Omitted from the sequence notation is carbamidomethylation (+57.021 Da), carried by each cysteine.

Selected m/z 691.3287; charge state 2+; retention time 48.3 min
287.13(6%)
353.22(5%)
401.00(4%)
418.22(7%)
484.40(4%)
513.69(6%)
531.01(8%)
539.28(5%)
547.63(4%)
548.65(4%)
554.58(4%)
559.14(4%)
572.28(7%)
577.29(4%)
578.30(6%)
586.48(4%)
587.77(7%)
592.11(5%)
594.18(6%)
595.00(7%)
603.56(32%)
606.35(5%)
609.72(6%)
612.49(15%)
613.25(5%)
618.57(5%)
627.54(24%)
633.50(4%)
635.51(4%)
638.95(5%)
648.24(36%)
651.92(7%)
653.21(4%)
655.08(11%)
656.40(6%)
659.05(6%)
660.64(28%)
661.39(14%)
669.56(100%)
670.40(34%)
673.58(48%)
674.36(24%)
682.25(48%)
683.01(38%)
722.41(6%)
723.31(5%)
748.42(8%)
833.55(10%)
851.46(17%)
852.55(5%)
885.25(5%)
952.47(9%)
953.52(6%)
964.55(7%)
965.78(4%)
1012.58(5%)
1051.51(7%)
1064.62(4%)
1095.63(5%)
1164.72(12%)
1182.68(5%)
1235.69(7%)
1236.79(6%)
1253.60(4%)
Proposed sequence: (+43.01)-DQMIEHTISHK [moderate]
Precursor neutral mass: 1380.643 Da
Explained peaks:
287.13	b2
401.00	b3-NH3
418.22	b3
484.40	y4
603.56	y10-H2O^2+
612.49	y10^2+
682.25	parent-H2O^2+
722.41	y6
833.55	y7-H2O
851.46	y7
852.55	y7 isotope
964.55	y8
1095.63	y9
1235.69	b10
1236.79	b10 isotope

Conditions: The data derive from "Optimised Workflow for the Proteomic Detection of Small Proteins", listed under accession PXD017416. Biological source: Bacillus subtilis subsp. subtilis str. 168. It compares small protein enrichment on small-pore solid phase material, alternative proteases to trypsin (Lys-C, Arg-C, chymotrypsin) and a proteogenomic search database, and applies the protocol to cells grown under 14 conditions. Proteolysis: trypsin. For these spectra the fragmentation method was CID. MS2 resolution: low (0.5 m/z tolerance).